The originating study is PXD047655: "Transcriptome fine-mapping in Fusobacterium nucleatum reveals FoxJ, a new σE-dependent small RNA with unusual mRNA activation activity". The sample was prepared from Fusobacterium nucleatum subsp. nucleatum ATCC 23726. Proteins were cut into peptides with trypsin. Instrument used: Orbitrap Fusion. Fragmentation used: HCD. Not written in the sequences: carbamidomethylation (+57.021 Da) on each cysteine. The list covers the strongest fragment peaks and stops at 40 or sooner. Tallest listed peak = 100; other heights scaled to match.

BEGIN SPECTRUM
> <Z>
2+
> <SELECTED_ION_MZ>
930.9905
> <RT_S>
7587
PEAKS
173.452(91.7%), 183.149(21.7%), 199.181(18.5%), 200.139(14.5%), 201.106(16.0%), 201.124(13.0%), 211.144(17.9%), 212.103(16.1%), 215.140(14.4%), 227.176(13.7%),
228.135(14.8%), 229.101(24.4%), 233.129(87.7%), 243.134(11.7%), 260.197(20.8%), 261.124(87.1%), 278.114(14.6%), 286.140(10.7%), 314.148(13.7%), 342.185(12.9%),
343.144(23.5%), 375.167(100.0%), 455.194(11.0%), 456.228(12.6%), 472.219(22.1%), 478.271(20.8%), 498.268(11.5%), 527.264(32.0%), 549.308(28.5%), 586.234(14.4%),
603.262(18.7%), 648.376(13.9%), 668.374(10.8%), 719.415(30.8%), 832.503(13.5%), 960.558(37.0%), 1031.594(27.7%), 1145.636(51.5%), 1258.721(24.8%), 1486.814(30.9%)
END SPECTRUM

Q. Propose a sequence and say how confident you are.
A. PYNPMINAGAIAVASMIK
Conf.: 0.99

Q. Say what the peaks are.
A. 200.139 is internal IN-CO, 201.106 is internal PM-CO, 212.103 is internal NP, 228.135 is internal IN, 229.101 is internal PM, 233.129 is a2, 260.197 is y2, 261.124 is b2, 278.114 is internal YN, 314.148 is internal NAGA, 342.185 is internal PMI, 343.144 is internal NPM, 375.167 is b3, 455.194 is b4-NH3, 456.228 is internal NPMI, 472.219 is b4, 478.271 is y4, 527.264 is internal PMINA, 549.308 is y5, 586.234 is b5-NH3, 603.262 is b5, 648.376 is y6, 719.415 is y7, 832.503 is y8, 960.558 is y10, 1031.594 is y11, 1145.636 is y12, 1258.721 is y13, 1486.814 is y15

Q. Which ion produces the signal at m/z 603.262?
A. Assignment for m/z 603.262: b5, i.e. the first 5 residues (PYNPM), charge 1+.

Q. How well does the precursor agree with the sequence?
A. With a calculated m/z of 930.9892, the error comes to +1.4 ppm.

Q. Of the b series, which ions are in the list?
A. b2, b3, b4 and b5.

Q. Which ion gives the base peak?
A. That's b3 at m/z 375.167, in other words the first 3 residues (PYN), charge 1+.